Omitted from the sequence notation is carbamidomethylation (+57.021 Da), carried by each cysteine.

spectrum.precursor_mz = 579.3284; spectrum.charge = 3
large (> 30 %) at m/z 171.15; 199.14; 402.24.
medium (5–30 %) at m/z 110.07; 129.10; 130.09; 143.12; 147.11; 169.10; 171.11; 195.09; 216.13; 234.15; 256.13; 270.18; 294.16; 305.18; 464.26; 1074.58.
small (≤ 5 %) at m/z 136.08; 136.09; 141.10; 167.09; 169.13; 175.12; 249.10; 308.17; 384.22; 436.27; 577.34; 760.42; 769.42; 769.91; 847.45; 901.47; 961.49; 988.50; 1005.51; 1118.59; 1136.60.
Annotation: 147.11 -> y_1 +K, 234.15 -> y_2 +S, 305.18 -> y_3 +A, 402.24 -> y_4 +P, 760.42 -> y_8, 847.45 -> y_9 +S, 961.49 -> y_10 +N, 1074.58 -> y_11 +L, 769.42 -> y_16^2, 199.14 -> b_2 +VV, 270.18 -> b_3 +A, 129.10 -> y_1-18, 130.09 -> y_1-17, 216.13 -> y_2-18, 384.22 -> y_4-18, 171.15 -> a_2, 141.10 -> PA-28 internal, 143.12 -> VA-28 internal, 167.09 -> GH-28 internal, 169.10 -> PA internal, 171.11 -> VA internal, 195.09 -> GH internal, 256.13 -> PAS internal, 294.16 -> VGH internal, 308.17 -> GHL internal, 110.07 -> imm(H)
Match: VVAVVGHLNSGTSIPASK
Probability correct: 99%
Close rivals: none in contention
Elemental formula: C76H130N22O24; Mass error: +0.3 ppm; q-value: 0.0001; Neutral mass: 1734.963 Da; Residues whose order the peaks leave open: V4-H7, G11-I14

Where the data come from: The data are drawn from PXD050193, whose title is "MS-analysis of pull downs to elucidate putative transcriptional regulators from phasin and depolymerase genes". Origin (species): Cupriavidus necator H16. Sample conditions: strain: Re2058/pCB113 (derived from H16); material: promoter pull-down eluate from crude protein extract; medium: mineral salts medium with canola oil and urea; treatment: promoter DNA pull-down. Digestion: trypsin. Instrument of acquisition: Q Exactive HF. Charge deconvolution was applied to those fragments whose charge was readable.